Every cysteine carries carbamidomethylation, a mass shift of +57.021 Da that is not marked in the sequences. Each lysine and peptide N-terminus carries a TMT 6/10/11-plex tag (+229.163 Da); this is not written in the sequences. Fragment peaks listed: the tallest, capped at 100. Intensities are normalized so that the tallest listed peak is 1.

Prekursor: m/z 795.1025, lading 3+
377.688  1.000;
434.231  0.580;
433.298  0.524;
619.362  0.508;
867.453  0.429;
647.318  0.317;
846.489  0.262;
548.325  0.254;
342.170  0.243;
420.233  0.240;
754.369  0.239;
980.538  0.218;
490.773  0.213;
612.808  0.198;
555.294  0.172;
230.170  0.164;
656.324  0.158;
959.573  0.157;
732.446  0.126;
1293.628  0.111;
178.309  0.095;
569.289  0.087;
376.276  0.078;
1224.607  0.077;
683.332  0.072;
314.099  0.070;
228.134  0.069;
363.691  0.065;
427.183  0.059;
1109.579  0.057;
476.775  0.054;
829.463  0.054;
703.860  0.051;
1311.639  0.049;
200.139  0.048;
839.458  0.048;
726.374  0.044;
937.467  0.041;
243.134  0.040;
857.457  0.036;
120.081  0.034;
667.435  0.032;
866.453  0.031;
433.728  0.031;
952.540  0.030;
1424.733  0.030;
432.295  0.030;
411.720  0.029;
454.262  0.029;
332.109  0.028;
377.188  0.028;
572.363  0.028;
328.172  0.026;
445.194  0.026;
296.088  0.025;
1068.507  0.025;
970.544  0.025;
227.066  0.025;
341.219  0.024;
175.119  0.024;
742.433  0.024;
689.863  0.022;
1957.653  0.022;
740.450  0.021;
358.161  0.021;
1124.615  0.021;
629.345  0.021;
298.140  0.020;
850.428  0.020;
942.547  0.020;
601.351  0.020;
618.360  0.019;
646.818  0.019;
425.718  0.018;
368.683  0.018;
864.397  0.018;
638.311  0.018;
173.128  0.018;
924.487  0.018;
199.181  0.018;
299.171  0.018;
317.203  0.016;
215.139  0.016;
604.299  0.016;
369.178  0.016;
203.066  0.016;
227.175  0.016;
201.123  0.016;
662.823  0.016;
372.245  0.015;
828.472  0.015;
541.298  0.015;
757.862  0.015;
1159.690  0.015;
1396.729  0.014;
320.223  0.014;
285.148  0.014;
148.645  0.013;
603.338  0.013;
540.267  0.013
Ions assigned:
  376.276 y1 +K
  433.298 y2 +G
  548.325 y3 +D
  619.362 y4 +A
  732.446 y5 +I
  846.489 y6 +N
  959.573 y7 +I
  1159.690 y9 +SI
  317.203 b1 +S
  454.262 b2 +H
  569.289 b3 +D
  285.148 b3++
  683.332 b4 +N
  342.170 b4++
  754.369 b5 +A
  377.688 b5++
  867.453 b6 +L
  434.231 b6++
  980.538 b7 +I
  490.773 b7++
  1109.579 b8 +E
  555.294 b8++
  1224.607 b9 +D
  612.808 b9++
  1311.639 b10 +S
  656.324 b10++
  1424.733 b11 +I
  601.351 y4-H2O
  828.472 y6-H2O
  829.463 y6-NH3
  942.547 y7-NH3
  629.345 y10-NH3++
  368.683 b5-H2O++
  369.178 b5-NH3++
  850.428 b6-NH3
  425.718 b6-NH3++
  604.299 b9-NH3++
  1293.628 b10-H2O
  647.318 b10-H2O++
  703.860 b11-H2O++
  541.298 a3
  726.374 a5
  839.458 a6
  952.540 a7
  1396.729 a11
  173.128 SI-CO internal
  199.181 LI-CO internal
  200.139 IN-CO internal
  201.123 SI internal
  203.066 DS internal
  215.139 IE-CO internal
  227.175 LI internal
  228.134 IN internal
  243.134 IE internal
  299.171 NAL internal
  314.099 EDS-H2O internal
  332.109 EDS internal
  341.219 IIN internal
  358.161 IED internal
  445.194 IEDS internal
  230.170 whole tag
What it could be:
#1 SHDNALIEDSIINIADGK 99%
Chemical formula: C97[13C]8H173N25[15N]2O35 | Mass error: +2.5 ppm | Share of listed intensity explained: 85% | Observed mass: 2382.286 Da

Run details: The analysed material came from Arabidopsis thaliana. Sample details: strain: Col-4; material: seedlings; genotype: wild type; medium: half-strength Murashige and Skoog, 1% sucrose, agar; fraction: 5. Digestion: trypsin. Fragmentation by HCD; spectra measured on Orbitrap Fusion Lumos.